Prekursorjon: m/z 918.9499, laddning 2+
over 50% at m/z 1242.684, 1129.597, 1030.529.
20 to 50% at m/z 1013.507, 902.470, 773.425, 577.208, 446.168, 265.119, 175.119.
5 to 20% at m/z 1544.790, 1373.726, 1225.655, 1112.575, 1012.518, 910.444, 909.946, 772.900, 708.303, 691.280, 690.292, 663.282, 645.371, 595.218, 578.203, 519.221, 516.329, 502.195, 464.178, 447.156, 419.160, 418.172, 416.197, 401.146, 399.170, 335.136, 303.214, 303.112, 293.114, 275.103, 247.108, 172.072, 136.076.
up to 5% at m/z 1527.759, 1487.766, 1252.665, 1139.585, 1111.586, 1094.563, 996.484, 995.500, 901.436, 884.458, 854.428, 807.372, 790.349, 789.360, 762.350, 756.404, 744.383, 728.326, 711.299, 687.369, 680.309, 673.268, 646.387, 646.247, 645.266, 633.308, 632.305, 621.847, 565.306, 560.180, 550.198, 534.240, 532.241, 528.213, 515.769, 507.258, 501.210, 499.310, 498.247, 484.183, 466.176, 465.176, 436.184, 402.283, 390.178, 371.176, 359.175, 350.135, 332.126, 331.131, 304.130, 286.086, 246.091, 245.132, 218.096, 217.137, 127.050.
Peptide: EYGNMLVQEQENVKR
How sure: 99%
Could also be: -
Modifications: none
Monoisotopic mass: 1835.8836 Da
Explained intensity: 81%
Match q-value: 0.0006
Measured neutral mass: 1835.885 Da
Fragment assignments: imm(Y) = 136.08, internal GN = 172.07, y1 = 175.12, internal ML-28 = 217.14, internal NM-28 = 218.10, internal ML = 245.13, internal NM = 246.09, a2 = 265.12, b2-18 = 275.10, b2 = 293.11, internal GNM = 303.11, y2 = 303.21, b3-18 = 332.13, internal YGN = 335.14, b3 = 350.14, internal NML = 359.18, y3 = 402.28, internal GNML = 416.20, a4 = 436.18, b4-18 = 446.17, b4-17 = 447.16, b4 = 464.18, internal YGNM = 466.18, y8-17^2 = 507.26, y8^2 = 515.77, y4 = 516.33, y9^2 = 565.31, b5-18 = 577.21, b5 = 595.22, y10^2 = 621.85, y5 = 645.37, a6 = 680.31, y11^2 = 687.37, b6-18 = 690.29, b6-17 = 691.28, b6 = 708.30, y12^2 = 744.38, y6-17 = 756.40, y13^2 = 772.90, y6 = 773.43, b7-18 = 789.36, b7-17 = 790.35, b7 = 807.37, y14^2 = 854.43, y7-18 = 884.46, y7 = 902.47, prec-18^2 = 909.95, prec-17^2 = 910.44, y8-18 = 1012.52, y8-17 = 1013.51, y8 = 1030.53, y9-18 = 1111.59, y9-17 = 1112.58, y9 = 1129.60, y10-17 = 1225.66, y10 = 1242.68, y11 = 1373.73, y12 = 1487.77, y13-17 = 1527.76, y13 = 1544.79

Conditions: Digestion: trypsin. Fragmentation | HCD.